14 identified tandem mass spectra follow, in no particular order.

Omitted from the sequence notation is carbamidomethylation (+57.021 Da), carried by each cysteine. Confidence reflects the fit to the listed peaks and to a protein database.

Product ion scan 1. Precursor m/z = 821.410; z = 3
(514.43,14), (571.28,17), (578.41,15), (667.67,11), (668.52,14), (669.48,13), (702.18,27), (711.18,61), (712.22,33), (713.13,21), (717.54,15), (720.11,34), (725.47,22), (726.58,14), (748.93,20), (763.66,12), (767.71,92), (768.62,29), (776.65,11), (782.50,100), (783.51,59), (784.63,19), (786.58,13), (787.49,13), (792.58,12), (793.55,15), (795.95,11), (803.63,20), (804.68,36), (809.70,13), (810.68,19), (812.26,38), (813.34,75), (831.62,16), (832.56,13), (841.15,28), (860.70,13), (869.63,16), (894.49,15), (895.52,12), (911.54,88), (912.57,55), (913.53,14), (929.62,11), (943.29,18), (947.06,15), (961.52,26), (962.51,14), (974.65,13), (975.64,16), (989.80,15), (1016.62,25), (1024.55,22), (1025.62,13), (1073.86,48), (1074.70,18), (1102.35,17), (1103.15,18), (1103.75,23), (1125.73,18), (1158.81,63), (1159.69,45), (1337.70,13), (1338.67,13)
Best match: ISPTDGPPEGGTEVTIEGFNFGIK (90%)
Cleavages seen: 12 of 23
Fragment matches:
578.41,y(5)
725.47,y(6)
782.50,y(7)
911.54,y(8)
1024.55,y(9)
1125.73,y(10)
514.43,b(5)
571.28,b(6)
894.49,b(9)
1337.70,b(14)
720.11,b(15)^2+
869.63,b(18)^2+
943.29,b(19)^2+
1073.86,b(21)^2+
1102.35,b(22)^2+
1158.81,b(23)^2+
711.18,b(15)-H2O^2+
767.71,b(16)-H2O^2+
860.70,b(18)-H2O^2+
668.52,b(7) or y(12)-H2O^2+
783.51,y(7) M+1
912.57,y(8) M+1
1025.62,y(9) M+1
1338.67,b(14) M+1

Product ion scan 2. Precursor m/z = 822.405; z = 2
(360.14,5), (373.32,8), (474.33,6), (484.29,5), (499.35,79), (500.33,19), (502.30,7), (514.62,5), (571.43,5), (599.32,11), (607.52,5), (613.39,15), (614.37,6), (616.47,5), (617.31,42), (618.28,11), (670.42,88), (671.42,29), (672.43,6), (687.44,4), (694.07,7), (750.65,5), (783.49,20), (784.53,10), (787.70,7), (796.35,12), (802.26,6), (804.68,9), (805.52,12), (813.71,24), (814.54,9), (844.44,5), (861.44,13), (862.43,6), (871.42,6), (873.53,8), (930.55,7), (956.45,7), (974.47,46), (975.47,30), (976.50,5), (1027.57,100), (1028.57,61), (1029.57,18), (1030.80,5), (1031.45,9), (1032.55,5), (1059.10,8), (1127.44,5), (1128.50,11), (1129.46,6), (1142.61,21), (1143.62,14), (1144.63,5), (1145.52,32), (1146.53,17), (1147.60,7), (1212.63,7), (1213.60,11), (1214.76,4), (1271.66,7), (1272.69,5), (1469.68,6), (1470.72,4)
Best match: SGIDEDPFLGNPQVR (99%)
Cleavages seen: 11 of 14
Fragment matches:
499.35,y(4)
613.39,y(5)
670.42,y(6)
783.49,y(7)
930.55,y(8)
1027.57,y(9)
1142.61,y(10)
1271.66,y(11)
694.07,y(12)^2+
750.65,y(13)^2+
373.32,b(4)
502.30,b(5)
617.31,b(6)
861.44,b(8)
974.47,b(9)
1031.45,b(10)
1145.52,b(11)
1469.68,b(14)
484.29,b(5)-H2O
599.32,b(6)-H2O
956.45,b(9)-H2O
1127.44,b(11)-H2O
1128.50,b(11)-NH3
474.33,a(5)
813.71,precursor-H2O^2+
500.33,y(4) M+1
614.37,y(5) M+1
618.28,b(6) M+1
671.42,y(6) M+1
784.53,y(7) M+1
862.43,b(8) M+1
975.47,b(9) M+1
1028.57,y(9) M+1
1032.55,b(10) M+1
1129.46,b(11)-NH3 M+1
1143.62,y(10) M+1
1146.53,b(11) M+1
1272.69,y(11) M+1
1470.72,b(14) M+1

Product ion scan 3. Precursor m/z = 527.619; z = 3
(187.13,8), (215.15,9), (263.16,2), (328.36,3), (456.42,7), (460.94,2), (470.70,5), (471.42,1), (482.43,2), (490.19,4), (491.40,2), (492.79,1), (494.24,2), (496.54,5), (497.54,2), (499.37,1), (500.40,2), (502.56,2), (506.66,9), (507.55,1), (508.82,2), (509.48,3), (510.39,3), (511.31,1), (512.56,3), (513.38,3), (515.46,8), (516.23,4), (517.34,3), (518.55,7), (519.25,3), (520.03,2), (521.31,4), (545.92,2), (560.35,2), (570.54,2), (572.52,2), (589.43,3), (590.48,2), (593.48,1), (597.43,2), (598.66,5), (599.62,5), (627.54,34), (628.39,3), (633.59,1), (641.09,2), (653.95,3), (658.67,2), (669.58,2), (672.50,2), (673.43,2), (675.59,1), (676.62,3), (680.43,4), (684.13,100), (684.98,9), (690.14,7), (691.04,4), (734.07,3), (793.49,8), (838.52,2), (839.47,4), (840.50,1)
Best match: TLLGGGGVDGAIHSAAGK (90%)
Cleavages seen: 5 of 17
Fragment matches:
513.38,y(11)^2+
627.54,y(15)^2+
684.13,y(16)^2+
215.15,b(2)
506.66,b(12)^2+
653.95,b(15)^2+
187.13,a(2) or y(2)-NH3

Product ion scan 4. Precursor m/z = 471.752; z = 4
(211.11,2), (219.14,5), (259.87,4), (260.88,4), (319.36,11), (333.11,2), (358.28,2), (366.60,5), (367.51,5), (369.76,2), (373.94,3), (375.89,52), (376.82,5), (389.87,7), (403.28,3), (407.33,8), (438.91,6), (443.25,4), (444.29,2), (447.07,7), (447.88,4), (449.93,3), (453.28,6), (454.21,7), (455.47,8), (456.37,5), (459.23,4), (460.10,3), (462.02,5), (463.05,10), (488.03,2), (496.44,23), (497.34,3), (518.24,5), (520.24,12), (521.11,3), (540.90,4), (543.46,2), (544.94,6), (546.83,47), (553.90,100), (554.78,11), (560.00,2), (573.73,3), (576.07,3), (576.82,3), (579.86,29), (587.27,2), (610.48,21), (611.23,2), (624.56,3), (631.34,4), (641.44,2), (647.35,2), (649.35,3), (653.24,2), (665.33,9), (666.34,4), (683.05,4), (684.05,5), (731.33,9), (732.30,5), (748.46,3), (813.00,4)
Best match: FVRDFLDDKVEPYLK (99%)
Cleavages seen: 10 of 14
Fragment matches:
520.24,y(4)
649.35,y(5)
748.46,y(6)
496.44,y(8)^2+
553.90,y(9)^2+
610.48,y(10)^2+
407.33,y(10)^3+
546.83,y(13)^3+
579.86,y(14)^3+
403.28,b(3)
518.24,b(4)
665.33,b(5)
219.14,a(2)
731.33,b(12)^2+ or y(6)-NH3
521.11,y(4) M+1
666.34,b(5) M+1

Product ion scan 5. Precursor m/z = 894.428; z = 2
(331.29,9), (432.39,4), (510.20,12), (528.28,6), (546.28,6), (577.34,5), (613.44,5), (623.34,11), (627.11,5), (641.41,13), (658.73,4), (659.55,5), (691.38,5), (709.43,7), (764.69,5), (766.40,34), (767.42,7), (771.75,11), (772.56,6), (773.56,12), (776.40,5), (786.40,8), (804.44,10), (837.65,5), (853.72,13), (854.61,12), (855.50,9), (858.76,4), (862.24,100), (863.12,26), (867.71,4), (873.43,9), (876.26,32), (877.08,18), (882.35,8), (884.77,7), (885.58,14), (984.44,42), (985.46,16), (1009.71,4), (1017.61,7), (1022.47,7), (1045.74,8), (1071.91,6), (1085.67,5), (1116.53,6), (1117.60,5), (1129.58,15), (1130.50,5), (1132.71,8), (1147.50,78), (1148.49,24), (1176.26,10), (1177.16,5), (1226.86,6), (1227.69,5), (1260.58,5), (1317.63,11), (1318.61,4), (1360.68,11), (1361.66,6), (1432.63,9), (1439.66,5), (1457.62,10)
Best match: ELLDGIYSMGYNTPSK (99%)
Cleavages seen: 11 of 15
Fragment matches:
331.29,y(3)
432.39,y(4)
546.28,y(5)
709.43,y(6)
766.40,y(7)
984.44,y(9)
1147.50,y(10)
1260.58,y(11)
1317.63,y(12)
659.55,y(12)^2+
1432.63,y(13)
773.56,y(14)^2+
641.41,b(6)
804.44,b(7)
1022.47,b(9)
1457.62,b(13)
691.38,y(6)-H2O
1129.58,y(10)-H2O
510.20,b(5)-H2O
623.34,b(6)-H2O
786.40,b(7)-H2O
873.43,b(8)-H2O
1439.66,b(13)-H2O
613.44,a(6)
776.40,a(7)
885.58,precursor-H2O^2+
767.42,y(7) M+1
985.46,y(9) M+1
1148.49,y(10) M+1
1318.61,y(12) M+1

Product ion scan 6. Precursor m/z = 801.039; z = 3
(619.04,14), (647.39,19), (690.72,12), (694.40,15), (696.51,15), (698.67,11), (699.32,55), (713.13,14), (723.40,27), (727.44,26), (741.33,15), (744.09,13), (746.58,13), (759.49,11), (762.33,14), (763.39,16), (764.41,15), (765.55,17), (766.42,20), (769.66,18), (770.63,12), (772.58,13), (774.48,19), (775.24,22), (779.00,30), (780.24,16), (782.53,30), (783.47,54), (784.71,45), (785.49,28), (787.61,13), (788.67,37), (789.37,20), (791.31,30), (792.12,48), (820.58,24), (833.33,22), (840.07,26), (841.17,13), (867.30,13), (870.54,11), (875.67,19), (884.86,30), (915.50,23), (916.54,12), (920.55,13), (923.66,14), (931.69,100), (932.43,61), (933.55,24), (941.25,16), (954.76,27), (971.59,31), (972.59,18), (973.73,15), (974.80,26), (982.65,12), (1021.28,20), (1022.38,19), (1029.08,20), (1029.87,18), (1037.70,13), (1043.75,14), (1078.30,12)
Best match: GEVSFIEASTSGPGSSNAPSFNMK (90%)
Cleavages seen: 8 of 23
Fragment matches:
723.40,y(6)
619.04,y(12)^2+
647.39,y(13)^2+
741.33,y(15)^2+
820.58,y(17)^2+
884.86,y(18)^2+
762.33,b(7)
833.33,b(8)
920.55,b(9)
840.07,b(18)^2+
931.69,b(20)^2+

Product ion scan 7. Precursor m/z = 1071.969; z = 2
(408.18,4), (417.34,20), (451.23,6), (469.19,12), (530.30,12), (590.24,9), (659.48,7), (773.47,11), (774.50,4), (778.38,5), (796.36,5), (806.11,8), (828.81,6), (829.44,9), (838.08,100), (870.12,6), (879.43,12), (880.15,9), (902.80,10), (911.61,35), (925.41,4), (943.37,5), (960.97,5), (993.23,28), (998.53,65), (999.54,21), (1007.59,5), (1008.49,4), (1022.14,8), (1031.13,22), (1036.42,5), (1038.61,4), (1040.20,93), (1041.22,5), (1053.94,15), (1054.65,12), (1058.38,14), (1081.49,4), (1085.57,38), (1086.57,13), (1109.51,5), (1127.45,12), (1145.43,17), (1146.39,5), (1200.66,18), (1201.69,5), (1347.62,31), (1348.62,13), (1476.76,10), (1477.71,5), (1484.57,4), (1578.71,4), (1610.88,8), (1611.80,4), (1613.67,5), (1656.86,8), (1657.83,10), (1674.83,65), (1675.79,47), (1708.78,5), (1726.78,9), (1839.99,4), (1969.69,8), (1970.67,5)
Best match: ASYM(ox)PTEM(ox)DSPQNEILER (99%)
Cleavages seen: 14 of 17
Fragment matches:
417.34,y(3)
530.30,y(4)
659.48,y(5)
773.47,y(6)
998.53,y(8)
1085.57,y(9)
1200.66,y(10)
1347.62,y(11)
1476.76,y(12)
1674.83,y(14)
838.08,y(14)^2+
911.61,y(15)^2+
993.23,y(16)^2+
1036.42,y(17)^2+
469.19,b(4)
796.36,b(7)
943.37,b(8)
1058.38,b(9)
1145.43,b(10)
1484.57,b(13)
1613.67,b(14)
1726.78,b(15)
1839.99,b(16)
1656.86,y(14)-H2O
1657.83,y(14)-NH3
451.23,b(4)-H2O
778.38,b(7)-H2O
925.41,b(8)-H2O
1127.45,b(10)-H2O
1708.78,b(15)-H2O
774.50,y(6) M+1
999.54,y(8) M+1
1086.57,y(9) M+1
1146.39,b(10) M+1
1201.69,y(10) M+1
1348.62,y(11) M+1
1477.71,y(12) M+1
1675.79,y(14) M+1

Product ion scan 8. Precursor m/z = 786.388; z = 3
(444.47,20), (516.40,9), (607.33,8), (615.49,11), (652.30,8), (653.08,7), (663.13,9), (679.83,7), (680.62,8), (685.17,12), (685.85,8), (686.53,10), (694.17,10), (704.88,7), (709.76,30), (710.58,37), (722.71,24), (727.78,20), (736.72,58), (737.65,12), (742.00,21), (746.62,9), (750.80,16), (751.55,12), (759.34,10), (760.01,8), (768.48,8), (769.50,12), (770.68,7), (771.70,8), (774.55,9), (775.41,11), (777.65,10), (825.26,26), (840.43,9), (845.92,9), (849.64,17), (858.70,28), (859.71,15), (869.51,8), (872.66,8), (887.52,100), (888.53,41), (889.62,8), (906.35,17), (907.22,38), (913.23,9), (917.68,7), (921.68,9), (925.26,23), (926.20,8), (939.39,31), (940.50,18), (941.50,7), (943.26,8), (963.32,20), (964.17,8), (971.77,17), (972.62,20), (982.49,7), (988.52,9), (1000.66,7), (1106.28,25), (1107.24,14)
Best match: GM(ox)EVIYMVDPIDEYAVQQLK (85%) / GMEVIYM(ox)VDPIDEYAVQQLK (10%)
Cleavages seen: 9 of 19
Fragment matches, taking the likeliest candidate:
516.40,y(4)
615.49,y(5)
686.53,y(6)
849.64,y(7)
825.26,y(14)^2+
963.32,y(16)^2+
840.43,b(7)
939.39,b(8)
1106.28,b(19)^2+
921.68,b(16)^2+ or b(8)-H2O
940.50,b(8) M+1

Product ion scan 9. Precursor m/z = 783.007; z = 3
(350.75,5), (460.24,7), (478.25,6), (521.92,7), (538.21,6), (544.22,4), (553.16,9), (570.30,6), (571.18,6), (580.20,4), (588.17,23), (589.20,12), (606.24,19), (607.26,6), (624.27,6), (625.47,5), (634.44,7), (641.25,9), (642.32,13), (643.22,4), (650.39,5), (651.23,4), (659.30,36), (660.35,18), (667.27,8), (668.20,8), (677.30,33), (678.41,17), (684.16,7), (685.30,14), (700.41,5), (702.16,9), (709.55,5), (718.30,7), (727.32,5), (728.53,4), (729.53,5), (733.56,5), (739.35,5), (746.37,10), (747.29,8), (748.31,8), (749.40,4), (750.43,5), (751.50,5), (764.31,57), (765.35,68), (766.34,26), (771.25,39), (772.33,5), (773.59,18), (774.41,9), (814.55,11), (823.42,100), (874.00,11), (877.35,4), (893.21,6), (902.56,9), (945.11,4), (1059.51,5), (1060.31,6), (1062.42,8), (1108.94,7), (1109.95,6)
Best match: SNNNNGTPDDQQGQENAETSVK (90%)
Cleavages seen: 6 of 21
Fragment matches:
748.31,y(7)
877.35,y(8)
1062.42,y(10)
823.42,y(15)^2+
874.00,y(16)^2+
902.56,y(17)^2+
544.22,b(5)
702.16,b(7)
684.16,b(7)-H2O
685.30,b(7)-NH3
771.25,a(8)
749.40,y(7) M+1

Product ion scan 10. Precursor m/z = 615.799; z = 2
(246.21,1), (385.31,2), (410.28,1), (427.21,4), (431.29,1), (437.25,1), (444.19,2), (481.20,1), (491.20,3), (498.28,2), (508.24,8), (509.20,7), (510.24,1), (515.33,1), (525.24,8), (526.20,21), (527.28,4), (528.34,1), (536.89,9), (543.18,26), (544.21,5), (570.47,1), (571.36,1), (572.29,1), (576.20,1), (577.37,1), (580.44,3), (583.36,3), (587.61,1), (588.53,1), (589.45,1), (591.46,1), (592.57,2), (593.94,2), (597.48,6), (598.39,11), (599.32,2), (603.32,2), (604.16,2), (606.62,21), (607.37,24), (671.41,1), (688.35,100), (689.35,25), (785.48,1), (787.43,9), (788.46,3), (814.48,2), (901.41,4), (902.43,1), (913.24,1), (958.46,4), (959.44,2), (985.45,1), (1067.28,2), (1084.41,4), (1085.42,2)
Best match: ASNGNVPCNAVK (99%)
Cleavages seen: 7 of 11
Fragment matches:
688.35,y(6)
787.43,y(7)
901.41,y(8)
958.46,y(9)
536.89,y(10)^2+
580.44,y(11)^2+
444.19,b(5)
543.18,b(6)
1084.41,b(11)
427.21,b(5)-NH3
525.24,b(6)-H2O
526.20,b(6)-NH3
606.62,precursor-H2O^2+
527.28,b(6)-NH3 M+1
544.21,b(6) M+1
689.35,y(6) M+1
788.46,y(7) M+1
902.43,y(8) M+1
959.44,y(9) M+1
1085.42,b(11) M+1

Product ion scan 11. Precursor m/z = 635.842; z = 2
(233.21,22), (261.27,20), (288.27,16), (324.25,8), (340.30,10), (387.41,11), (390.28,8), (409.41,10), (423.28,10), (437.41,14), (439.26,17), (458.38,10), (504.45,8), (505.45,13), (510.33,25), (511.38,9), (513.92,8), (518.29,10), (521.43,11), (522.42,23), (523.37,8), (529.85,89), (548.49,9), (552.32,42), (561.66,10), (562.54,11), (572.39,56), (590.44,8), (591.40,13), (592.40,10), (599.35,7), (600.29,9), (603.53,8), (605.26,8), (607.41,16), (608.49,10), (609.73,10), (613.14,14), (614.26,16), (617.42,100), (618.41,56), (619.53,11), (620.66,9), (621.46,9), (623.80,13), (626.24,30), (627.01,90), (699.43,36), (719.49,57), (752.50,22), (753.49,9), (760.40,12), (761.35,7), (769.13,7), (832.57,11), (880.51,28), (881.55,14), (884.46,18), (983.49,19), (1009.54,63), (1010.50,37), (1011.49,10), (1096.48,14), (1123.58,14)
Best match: (pyro)-QTPELFNAVLR (98%)
Cleavages seen: 8 of 10
Fragment matches:
288.27,y(2)
387.41,y(3)
458.38,y(4)
572.39,y(5)
719.49,y(6)
832.57,y(7)
529.85,y(9)^2+
439.26,b(4)
552.32,b(5)
699.43,b(6)
884.46,b(8)
983.49,b(9)
1096.48,b(10)
627.01,precursor-H2O^2+

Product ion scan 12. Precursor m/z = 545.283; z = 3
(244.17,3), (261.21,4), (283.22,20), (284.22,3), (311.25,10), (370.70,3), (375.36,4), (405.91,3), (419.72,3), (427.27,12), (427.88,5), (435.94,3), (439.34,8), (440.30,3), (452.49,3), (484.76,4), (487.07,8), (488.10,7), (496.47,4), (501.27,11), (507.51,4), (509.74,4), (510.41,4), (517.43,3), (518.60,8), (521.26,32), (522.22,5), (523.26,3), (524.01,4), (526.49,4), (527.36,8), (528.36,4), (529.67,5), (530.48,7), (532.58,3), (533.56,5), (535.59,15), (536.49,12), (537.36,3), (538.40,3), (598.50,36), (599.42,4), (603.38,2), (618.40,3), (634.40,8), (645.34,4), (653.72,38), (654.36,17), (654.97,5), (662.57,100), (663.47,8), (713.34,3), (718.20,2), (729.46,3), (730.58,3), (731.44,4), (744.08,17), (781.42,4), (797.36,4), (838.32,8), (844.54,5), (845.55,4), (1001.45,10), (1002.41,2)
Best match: FYQVQDIHNALSAK (99%)
Cleavages seen: 7 of 13
Fragment matches:
603.38,y(6)
370.70,y(7)^2+
427.27,y(8)^2+
484.76,y(9)^2+
598.50,y(11)^2+
662.57,y(12)^2+
744.08,y(13)^2+
311.25,b(2)
781.42,b(6)
521.26,b(4)-NH3
283.22,a(2)
522.22,b(4)-NH3 M+1

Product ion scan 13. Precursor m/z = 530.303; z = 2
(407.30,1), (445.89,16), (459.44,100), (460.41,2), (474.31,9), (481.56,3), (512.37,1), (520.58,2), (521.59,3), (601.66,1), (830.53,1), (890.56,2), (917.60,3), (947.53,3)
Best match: AAPFINWLK (90%)
Cleavages seen: 2 of 8
Fragment matches:
445.89,y(3)
917.60,y(7)
459.44,y(7)^2+

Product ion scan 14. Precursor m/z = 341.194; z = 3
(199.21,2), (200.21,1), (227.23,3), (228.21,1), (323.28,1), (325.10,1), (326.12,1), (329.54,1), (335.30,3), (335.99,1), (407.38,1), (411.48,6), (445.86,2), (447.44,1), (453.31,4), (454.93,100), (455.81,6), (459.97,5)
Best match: ISREEFLK (90%)
Cleavages seen: 2 of 7
Fragment matches:
411.48,y(6)^2+
454.93,y(7)^2+
335.30,precursor-H2O^3+

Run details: Organism(s): Magallana gigas. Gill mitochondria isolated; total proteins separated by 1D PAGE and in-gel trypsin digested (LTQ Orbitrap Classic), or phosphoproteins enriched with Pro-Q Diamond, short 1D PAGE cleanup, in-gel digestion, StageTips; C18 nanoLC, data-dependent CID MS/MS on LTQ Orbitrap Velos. Digestion: trypsin. Low-resolution MS/MS; allow 0.5 m/z on fragment masses.